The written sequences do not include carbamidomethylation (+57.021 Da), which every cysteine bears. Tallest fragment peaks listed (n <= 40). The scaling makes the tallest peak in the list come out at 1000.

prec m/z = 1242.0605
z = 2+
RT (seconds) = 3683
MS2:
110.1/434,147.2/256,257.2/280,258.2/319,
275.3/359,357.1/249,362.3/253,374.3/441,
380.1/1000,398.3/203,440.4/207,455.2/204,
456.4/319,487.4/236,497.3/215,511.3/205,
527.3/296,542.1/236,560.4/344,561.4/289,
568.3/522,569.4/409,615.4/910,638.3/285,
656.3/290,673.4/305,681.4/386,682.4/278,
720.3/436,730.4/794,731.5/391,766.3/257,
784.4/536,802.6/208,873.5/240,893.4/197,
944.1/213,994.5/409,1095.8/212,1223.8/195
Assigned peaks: 147.2 is y1 +K, 275.3 is y2 +Q, 374.3 is y3 +V, 487.4 is y4 +L, 615.4 is y6 +GA, 730.4 is y7 +N[+0.9840], 893.4 is y8 +Y, 994.5 is y9 +T, 380.1 is b3 +ELH, 527.3 is b4 +M[+15.9949], 656.3 is b5 +E, 784.4 is b6 +Q, 257.2 is y2-H2O, 258.2 is y2-NH3, 362.3 is b3-H2O, 638.3 is b5-H2O, 766.3 is b6-H2O, 110.1 is immonium H, 731.5 is y7 isotope
Rank 1: ELHM[+15.9949]EQPGDYCITYN[+0.9840]GALVQK (0.99)
Monoisotopic mass: 2482.1145 Da | Intensity explained: 57% | Stretches of unproven order: E1-H3, P7-I12, G16-A17

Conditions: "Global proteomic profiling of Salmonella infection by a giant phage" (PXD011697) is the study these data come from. Conditions of this sample: organism: Salmonella enterica serovar Typhimurium; material: cells; medium: M9CA medium with glucose. Peptides were produced with trypsin as the protease. The spectra were recorded on Orbitrap Fusion Lumos. Fragments were measured at unit resolution, so match them within 0.5 m/z.